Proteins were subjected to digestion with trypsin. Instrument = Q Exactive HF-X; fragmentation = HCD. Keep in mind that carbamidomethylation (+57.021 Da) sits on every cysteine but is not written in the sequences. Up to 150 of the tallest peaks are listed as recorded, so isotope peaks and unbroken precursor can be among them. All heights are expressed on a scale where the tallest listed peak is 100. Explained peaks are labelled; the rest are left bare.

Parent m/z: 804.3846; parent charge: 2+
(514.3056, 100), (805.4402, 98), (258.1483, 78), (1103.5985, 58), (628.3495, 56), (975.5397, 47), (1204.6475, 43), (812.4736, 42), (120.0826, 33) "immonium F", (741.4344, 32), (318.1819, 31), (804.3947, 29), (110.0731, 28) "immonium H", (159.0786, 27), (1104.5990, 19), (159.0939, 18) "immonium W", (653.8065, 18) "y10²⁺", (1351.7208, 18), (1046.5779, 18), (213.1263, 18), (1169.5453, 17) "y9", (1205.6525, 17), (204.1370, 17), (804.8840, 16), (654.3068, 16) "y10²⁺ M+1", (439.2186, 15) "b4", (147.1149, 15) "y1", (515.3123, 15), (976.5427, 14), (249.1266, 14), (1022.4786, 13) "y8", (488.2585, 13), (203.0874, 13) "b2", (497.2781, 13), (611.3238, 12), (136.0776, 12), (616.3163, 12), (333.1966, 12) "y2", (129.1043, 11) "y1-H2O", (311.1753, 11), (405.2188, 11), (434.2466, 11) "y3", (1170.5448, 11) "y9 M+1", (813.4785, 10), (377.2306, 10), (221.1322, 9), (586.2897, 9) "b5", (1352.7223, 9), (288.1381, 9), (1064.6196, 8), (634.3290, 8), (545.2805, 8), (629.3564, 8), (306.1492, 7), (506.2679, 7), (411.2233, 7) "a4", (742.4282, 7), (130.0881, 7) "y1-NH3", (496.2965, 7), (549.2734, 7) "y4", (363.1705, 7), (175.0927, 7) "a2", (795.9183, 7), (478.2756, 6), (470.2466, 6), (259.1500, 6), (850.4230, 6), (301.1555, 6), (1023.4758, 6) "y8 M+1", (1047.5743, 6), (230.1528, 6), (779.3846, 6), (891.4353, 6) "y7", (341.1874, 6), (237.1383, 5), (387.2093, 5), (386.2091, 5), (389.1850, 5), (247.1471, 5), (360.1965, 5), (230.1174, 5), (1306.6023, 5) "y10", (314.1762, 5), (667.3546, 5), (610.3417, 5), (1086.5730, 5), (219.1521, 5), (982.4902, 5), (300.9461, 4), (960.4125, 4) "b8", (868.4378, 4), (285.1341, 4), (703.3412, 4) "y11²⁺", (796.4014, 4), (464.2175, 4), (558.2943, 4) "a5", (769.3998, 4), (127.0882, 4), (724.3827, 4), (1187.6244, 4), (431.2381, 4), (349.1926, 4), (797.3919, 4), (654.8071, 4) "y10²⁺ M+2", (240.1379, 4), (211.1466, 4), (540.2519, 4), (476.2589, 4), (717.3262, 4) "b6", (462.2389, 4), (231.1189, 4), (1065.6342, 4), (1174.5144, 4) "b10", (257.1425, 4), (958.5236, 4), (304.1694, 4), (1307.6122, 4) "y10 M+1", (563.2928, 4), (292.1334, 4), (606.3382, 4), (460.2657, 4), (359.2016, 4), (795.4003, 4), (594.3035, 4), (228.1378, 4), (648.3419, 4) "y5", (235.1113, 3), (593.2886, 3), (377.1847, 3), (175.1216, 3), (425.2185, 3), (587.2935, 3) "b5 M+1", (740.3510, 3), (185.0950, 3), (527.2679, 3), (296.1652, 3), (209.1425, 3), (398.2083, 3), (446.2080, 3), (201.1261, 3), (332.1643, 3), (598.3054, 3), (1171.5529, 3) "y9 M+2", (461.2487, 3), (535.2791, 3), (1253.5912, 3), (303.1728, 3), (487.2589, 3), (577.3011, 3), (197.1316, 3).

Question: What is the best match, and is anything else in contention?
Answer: AMVHFMNEVDTWK (secure, 99%)
Further peaks fit a co-eluting peptide: TGVFTGAYAINPVNGK (2+), giving b2 159.0786, y2 204.1370, b3 258.1483, y3 318.1819, b4 405.2188, b5 506.2679, y5 514.3056, b6 563.2928, y6 628.3495, b7 634.3290, y7 741.4344, b8 797.3919, y8 812.4736, y9 975.5397, y10 1046.5779, y11 1103.5985, y12 1204.6475, y13 1351.7208